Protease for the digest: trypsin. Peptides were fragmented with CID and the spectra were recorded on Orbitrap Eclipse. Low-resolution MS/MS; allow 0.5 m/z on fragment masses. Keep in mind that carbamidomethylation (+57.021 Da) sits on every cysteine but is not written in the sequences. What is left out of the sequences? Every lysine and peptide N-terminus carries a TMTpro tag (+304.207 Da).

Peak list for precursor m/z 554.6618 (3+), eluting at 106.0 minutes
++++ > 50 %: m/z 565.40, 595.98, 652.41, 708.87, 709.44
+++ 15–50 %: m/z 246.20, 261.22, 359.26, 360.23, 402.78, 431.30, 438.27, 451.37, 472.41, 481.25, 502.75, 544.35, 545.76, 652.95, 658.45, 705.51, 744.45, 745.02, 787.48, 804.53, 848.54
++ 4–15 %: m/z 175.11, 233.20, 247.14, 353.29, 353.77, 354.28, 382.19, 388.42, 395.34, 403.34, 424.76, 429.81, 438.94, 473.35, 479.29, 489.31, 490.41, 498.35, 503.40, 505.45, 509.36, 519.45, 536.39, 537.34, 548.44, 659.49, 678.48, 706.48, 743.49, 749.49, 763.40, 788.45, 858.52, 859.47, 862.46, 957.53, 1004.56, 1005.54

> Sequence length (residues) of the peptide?
12 residues long.

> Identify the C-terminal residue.
The residue is arginine (R).

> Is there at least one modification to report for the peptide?
None.

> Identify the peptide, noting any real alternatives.
FGPVVAEWLLAR (0.99)

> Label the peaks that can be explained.
175.11 = y1+; 246.20 = y2+; 353.29 = b4++; 359.26 = y3+; 360.23 = y3+ 13C; 429.81 = y7++; 438.27 = b6++; 472.41 = y4+; 473.35 = y4+ 13C; 479.29 = y8++; 481.25 = a2+; 502.75 = b7++; 509.36 = b2+; 595.98 = b8++; 652.41 = b9++; 658.45 = y5+; 659.49 = y5+ 13C; 705.51 = b4+; 706.48 = b4+ 13C; 708.87 = b10++; 744.45 = b11++; 787.48 = y6+; 788.45 = y6+ 13C; 804.53 = b5+; 858.52 = y7+; 859.47 = y7+ 13C; 957.53 = y8+; 1004.56 = b7+; 1005.54 = b7+ 13C

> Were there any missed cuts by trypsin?
There are none.

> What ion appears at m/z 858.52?
Assignment for m/z 858.52: y7+, i.e. the last 7 residues (AEWLLAR), charge 1+.